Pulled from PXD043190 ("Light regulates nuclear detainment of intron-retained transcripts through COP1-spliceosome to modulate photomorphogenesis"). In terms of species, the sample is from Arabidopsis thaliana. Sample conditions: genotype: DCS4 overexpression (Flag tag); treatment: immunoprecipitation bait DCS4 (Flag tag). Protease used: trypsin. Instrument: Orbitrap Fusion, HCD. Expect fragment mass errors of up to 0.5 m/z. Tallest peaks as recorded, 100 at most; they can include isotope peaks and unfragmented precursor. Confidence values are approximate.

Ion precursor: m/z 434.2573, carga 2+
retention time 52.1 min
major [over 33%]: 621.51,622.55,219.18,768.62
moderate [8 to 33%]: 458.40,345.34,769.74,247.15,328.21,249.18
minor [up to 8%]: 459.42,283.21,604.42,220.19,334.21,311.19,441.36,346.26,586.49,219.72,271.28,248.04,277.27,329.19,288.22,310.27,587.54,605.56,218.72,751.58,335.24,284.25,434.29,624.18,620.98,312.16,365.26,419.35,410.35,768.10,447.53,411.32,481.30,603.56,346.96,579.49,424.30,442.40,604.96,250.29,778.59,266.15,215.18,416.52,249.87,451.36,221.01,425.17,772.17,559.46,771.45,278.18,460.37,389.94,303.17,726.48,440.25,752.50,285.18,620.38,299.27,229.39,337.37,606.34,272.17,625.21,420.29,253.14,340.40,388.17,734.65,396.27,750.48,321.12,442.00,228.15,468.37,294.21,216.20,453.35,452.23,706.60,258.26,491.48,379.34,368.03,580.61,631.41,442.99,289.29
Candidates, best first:
#1 VFYLGLR (85%)
#2 VFVFSIR (15%)
Chemical formula: C43H66N10O9
Precursor error: -1.6 ppm
Cleavages seen: 4 of 6
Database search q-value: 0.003
From protein: L-cysteine desulfhydrase (LCD, Q9M1R1)
Residues: 394-400
Specificity: one end was not made by the enzyme
Residues whose order the peaks leave open: G5-R7
Identified fragments for the first candidate:
345.34	y3 +GLR
458.40	y4 +L
621.51	y5 +Y
311.19	y5++
768.62	y6 +F
247.15	b2 +VF
271.28	y2-NH3
328.21	y3-NH3
441.36	y4-NH3
604.42	y5-NH3
219.18	a2
459.42	y4 isotope
622.55	y5 isotope
769.74	y6 isotope